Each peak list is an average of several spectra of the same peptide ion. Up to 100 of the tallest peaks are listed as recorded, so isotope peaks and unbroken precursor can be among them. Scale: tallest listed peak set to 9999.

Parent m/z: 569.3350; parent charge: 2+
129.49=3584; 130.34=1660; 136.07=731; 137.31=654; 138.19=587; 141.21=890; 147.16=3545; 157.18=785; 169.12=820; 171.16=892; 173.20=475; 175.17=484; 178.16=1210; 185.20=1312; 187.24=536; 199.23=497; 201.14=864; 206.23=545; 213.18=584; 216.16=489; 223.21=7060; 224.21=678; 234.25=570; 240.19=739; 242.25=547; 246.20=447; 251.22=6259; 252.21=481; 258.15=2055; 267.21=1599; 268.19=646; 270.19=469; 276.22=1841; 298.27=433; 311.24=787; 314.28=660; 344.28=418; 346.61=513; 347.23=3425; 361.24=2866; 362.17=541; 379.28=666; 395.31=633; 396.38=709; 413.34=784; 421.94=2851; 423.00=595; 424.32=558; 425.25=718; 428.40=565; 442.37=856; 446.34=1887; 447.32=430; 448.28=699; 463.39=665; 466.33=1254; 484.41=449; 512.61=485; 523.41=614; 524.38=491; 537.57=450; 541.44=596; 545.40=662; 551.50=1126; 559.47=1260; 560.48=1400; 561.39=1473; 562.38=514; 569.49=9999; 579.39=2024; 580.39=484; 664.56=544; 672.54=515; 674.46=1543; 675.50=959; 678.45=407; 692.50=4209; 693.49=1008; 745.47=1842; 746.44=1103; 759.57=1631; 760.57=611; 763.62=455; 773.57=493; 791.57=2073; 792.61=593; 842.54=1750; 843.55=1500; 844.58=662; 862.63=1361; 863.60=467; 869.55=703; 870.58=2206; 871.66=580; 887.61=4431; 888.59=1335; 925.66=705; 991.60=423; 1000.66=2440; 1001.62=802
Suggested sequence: HLQSILVAEK (confidence 99%)
Modifications: none; Molecular formula: C51H88N14O15; Bond coverage: 9 of 9; Protein match: Lon protease homolog 2, peroxisomal (LON1, P93647); Species: Zea mays; Order not shown by the fragments: none
Interpreted peaks: y1 (147.16), y2 (276.22), y3 (347.23), y4 (446.34), y5 (559.47), y6 (672.54), y7 (759.57), y8 (887.61), y9 (1000.66), b2 (251.22), b3 (379.28), b4 (466.33), b5 (579.39), b6 (692.50), b7 (791.57), b8 (862.63), b9 (991.60), y5-H2O (541.44), y8-H2O (869.55), y8-NH3 (870.58), b3-H2O (361.24), b4-H2O (448.28), b5-H2O (561.39), b6-H2O (674.46), b7-H2O (773.57), a2 (223.21), a6 (664.56), a7 (763.62), precursor-H2O++ (560.48), y4 iso1 (447.32), b5 iso1 (580.39), b6 iso1 (693.49), y7 iso1 (760.57), b7 iso1 (792.61), b8 iso1 (863.60), y8-NH3 iso1 (871.66), y8 iso1 (888.59), y9 iso1 (1001.62)

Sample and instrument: Source species: Zea mays. Fragmentation type: HCD. Fragment m/z values are accurate only to about 0.5.